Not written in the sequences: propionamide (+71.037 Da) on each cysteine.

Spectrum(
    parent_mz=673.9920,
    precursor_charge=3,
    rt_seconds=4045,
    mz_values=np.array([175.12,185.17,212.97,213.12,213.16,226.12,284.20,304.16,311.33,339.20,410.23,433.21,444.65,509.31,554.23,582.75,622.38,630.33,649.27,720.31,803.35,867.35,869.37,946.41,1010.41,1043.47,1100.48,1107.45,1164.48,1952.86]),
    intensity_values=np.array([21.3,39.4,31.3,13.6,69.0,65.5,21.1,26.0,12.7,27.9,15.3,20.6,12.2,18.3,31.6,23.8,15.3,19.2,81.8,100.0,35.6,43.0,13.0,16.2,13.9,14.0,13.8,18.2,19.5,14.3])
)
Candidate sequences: {"VLAPQISFGPE(+14.02)M(+15.99)ASEEER": 0.90}
PTMs: methylation on E11 and oxidation on M12
Elemental formula: C87H138N22O31S
Calculated monoisotopic mass: 2018.9619 Da
Mass error: -3.8 ppm
Explained intensity: 84%
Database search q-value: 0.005
Protein's organism: Bos taurus
Measured neutral mass: 2018.954 Da
Annotated peaks:
- 175.12: y1
- 185.17: a2
- 213.16: b2
- 226.12: int. PQ
- 284.20: b3
- 304.16: y2
- 339.20: int. PQI
- 433.21: y3
- 509.31: b5
- 554.23: y9++
- 582.75: y10++
- 630.33: int. PQISFG
- 649.27: y5
- 720.31: y6
- 803.35: y7-CH4SO
- 867.35: y7
- 946.41: y8-CH4SO
- 1010.41: y8
- 1100.48: y10-CH4SO
- 1107.45: y9
- 1164.48: y10

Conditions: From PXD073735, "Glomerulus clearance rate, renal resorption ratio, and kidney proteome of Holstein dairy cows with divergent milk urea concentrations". The sample is from Bos taurus. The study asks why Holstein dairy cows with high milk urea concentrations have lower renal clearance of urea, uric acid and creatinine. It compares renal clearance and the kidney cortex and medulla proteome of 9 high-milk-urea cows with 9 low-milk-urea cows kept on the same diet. Experimental condition: strain: German Holstein; material: kidney cortex and medulla; medium: total mixed ration, 15% crude protein. The proteins had been digested by trypsin. The instrument was Q Exactive HF.